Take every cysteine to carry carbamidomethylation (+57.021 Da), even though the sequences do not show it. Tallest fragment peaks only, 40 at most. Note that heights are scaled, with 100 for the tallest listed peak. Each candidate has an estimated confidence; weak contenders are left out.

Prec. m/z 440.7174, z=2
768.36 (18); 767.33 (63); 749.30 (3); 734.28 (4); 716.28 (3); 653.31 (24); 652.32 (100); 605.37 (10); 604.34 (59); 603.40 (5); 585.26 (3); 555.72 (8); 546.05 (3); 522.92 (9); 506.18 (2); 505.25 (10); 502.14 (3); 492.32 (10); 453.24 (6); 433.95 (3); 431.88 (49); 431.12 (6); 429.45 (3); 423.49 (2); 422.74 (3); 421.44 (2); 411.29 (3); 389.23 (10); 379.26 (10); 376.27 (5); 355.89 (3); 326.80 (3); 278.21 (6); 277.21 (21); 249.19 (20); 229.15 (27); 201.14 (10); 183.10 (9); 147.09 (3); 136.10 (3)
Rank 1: IDCLTMK, high, 99%
Mods: only the fixed ones | Formula: C36H65N9O12S2 | Monoisotopic mass: 879.4194 Da | Error: +0.9 ppm | Share of listed intensity explained: 65% | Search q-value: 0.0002
Matched peaks: 147.09 = y1 | 278.21 = y2 | 379.26 = y3 | 492.32 = y4 | 652.32 = y5 | 326.80 = y5 2+ | 767.33 = y6 | 229.15 = b2 | 389.23 = b3 | 502.14 = b4 | 603.40 = b5 | 734.28 = b6 | 749.30 = y6-H2O | 585.26 = b5-H2O | 716.28 = b6-H2O | 201.14 = a2 | 431.88 = parent-H2O 2+ | 653.31 = y5 isotope | 768.36 = y6 isotope

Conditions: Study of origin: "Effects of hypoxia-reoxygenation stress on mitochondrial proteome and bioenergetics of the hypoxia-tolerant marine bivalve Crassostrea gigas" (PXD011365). The sample originates from Magallana gigas. Sample details: material: gill mitochondria; extract: phosphoprotein-enriched mitochondrial proteins. Protease: trypsin. Fragment tolerance: 0.5 m/z.